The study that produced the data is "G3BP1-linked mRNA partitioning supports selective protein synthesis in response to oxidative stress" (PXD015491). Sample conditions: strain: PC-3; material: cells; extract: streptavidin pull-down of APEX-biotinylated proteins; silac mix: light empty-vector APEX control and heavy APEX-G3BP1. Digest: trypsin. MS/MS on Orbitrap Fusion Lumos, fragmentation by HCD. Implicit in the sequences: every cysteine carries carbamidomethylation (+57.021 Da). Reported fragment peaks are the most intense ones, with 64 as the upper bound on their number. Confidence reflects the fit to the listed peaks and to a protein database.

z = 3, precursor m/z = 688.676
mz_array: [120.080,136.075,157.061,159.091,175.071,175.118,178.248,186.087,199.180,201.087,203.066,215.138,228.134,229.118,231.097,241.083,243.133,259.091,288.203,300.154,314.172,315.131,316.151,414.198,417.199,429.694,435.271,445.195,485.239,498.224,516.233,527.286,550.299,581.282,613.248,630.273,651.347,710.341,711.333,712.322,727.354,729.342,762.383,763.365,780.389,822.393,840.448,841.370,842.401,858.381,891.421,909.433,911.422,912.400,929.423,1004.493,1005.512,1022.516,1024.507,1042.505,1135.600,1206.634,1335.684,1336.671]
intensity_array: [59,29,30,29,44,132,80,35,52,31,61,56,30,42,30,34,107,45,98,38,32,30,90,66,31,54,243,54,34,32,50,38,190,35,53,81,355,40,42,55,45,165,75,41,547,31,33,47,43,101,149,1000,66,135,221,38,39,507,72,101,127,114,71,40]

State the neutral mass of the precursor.
Neutral mass = 3 × (m/z − 1.00728) = 2063.006 Da.

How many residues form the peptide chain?
Residues: 18.

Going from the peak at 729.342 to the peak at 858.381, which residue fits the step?
The two peaks differ by 129.039; this matches glutamate (E), residue mass 129.043.

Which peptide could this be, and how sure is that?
{"SDLEANVEALIQ[Deamidated]ETDFLR": "secure"}

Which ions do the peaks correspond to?
y7 at 909.433, y6 at 780.389, y8 at 1022.516, y5 at 651.347, y3 at 435.271, b9 at 929.423, y4 at 550.299, b7 at 729.342, y7-H2O at 891.421, b9-NH3 at 912.400, y1 at 175.118, y9 at 1135.600, y10 at 1206.634, internal LE at 243.133, b8 at 858.381, b10 at 1042.505, y2 at 288.203, b3 at 316.151, b6 at 630.273, y6-H2O at 762.383, y11 at 1335.684, internal EANV at 414.198, b2 at 203.066, Imm-F at 120.080, internal LE-CO at 215.138, b7-NH3 at 712.322, b4 at 445.195, b6-NH3 at 613.248, b5 at 516.233, internal Q[Deamidated]E at 259.091, a2 at 175.071, internal DL at 229.118, b7-H2O at 711.333, y6-NH3 at 763.365, internal VEA at 300.154, internal AN at 186.087, internal Q[Deamidated]E-H2O at 241.083, b5-H2O at 498.224, internal LEA at 314.172, a4 at 417.199, internal EA at 201.087, internal ET at 231.097, internal EAN at 315.131

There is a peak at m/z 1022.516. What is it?
At m/z 1022.516 the ion is y8, which denotes the last 8 residues (IQETDFLR), charge 1+.

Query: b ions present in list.
b2, b3, b4, b5, b6, b7, b8, b9 and b10.

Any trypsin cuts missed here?
No site was missed.

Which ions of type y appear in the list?
y1, y2, y3, y4, y5, y6, y7, y8, y9, y10 and y11.